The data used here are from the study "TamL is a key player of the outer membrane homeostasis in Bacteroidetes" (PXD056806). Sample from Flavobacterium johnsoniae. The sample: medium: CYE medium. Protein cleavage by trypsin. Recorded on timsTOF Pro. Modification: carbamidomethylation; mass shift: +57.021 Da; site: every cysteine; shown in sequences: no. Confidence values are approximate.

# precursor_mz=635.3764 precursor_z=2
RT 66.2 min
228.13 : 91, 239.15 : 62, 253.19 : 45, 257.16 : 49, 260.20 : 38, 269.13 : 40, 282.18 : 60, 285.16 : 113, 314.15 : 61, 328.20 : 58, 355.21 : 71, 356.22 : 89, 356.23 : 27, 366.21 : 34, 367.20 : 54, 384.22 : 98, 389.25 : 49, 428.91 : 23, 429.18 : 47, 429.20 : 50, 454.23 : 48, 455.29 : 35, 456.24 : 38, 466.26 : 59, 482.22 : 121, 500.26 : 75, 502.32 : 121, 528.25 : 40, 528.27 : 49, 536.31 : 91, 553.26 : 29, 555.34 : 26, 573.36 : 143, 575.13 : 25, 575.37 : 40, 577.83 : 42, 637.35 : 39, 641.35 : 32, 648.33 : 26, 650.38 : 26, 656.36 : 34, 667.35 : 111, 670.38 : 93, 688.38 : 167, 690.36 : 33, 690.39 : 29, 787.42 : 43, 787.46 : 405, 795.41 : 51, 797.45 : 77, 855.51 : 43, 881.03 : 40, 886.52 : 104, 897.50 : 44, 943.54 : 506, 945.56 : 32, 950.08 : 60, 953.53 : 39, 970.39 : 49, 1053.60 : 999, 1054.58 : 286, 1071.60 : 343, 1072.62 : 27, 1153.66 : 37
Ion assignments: {"260.20": "y2", "389.25": "y3", "502.32": "y4", "573.36": "y5", "688.38": "y6", "787.46": "y7", "886.52": "y8", "943.54": "y9", "1071.60": "y10", "536.31": "y10²⁺", "384.22": "b4", "555.34": "y5-H2O", "670.38": "y6-H2O", "1053.60": "y10-H2O", "1054.58": "y10-NH3", "1153.66": "y11-NH3", "366.21": "b4-H2O", "367.20": "b4-NH3", "466.26": "b5-NH3", "228.13": "VQ internal", "285.16": "VQG internal"}
Possible peptides: {"VVQGVVDALELK": "99%"}
Chemical formula: C57H100N14O18
Monoisotopic mass: 1268.7340 Da
Precursor error: +3.3 ppm
Share of listed intensity explained: 65%
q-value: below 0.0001
Organism: Flavobacterium johnsoniae
Measured neutral mass: 1268.738 Da
Order not shown by the fragments: L11-K12